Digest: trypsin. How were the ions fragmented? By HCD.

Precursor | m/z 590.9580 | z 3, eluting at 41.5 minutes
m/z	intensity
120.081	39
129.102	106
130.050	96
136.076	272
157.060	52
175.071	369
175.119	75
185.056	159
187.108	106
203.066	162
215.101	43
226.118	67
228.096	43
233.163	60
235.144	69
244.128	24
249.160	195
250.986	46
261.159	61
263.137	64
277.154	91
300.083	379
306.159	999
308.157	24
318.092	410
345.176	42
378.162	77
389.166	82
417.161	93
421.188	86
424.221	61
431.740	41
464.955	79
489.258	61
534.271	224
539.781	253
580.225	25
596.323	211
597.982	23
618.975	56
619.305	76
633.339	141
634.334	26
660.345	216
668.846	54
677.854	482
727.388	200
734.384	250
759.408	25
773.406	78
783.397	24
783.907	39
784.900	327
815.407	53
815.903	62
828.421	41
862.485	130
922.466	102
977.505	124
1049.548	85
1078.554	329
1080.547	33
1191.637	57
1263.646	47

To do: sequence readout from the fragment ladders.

Precursor m/z 590.9580 at 3+ works out to 1769.852 Da neutral mass.

y series | from C-terminus | start H2O + H+ (19.018):
y1 175.119: +156.101 = R
y2 306.159: +131.040 = M
y3 421.188: +115.029 = D
y4 534.271: +113.083 = L/I
y5 633.339: +99.068 = V
y6 734.384: +101.045 = T
y7 862.485: +128.101 = K
y8 977.505: +115.020 = D
y9 1078.554: +101.049 = T
y10 1191.637: +113.083 = L/I
What is left from the last y ion to MH+: 579.22 = residues not identified by this step

b series read N-terminus first; origin at a proton (1.007):
b2 203.066: +202.059 = a gap (could be A + M, or D + S, in either order)
b3 318.092: +115.026 = D
b4 417.161: +99.069 = V
b5 580.225: +163.064 = Y

From these steps alone: [gap 202.059]DVYLTDKTVLDMR. Leu and Ile weigh the same, so both are written L.

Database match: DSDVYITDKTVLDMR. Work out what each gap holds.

Gap 202.059 -> DS (202.059)
Whole peptide: calculated 1769.851 Da, measured 1769.852.

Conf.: 99%
Fragment ions: imm(Y) = 136.076; a2 = 175.071; y1 = 175.119; b2-H2O = 185.056; internal DV-CO = 187.108; b2 = 203.066; internal DV = 215.101; internal VY-CO = 235.144; internal DK = 244.128; internal YI-CO = 249.160; internal VY = 263.137; internal YI = 277.154; b3-H2O = 300.083; y2 = 306.159; b3 = 318.092; internal TDK = 345.176; a4 = 389.166; b4 = 417.161; y3 = 421.188; y7(2+) = 431.740; y8(2+) = 489.258; y4 = 534.271; y9(2+) = 539.781; b5 = 580.225; y10(2+) = 596.323; b11(2+) = 619.305; y5 = 633.339; y11-H2O(2+) = 668.846; y11(2+) = 677.854; y12(2+) = 727.388; y6 = 734.384; y13(2+) = 784.900; y14(2+) = 828.421; y7 = 862.485; y8 = 977.505; y9 = 1078.554; y10 = 1191.637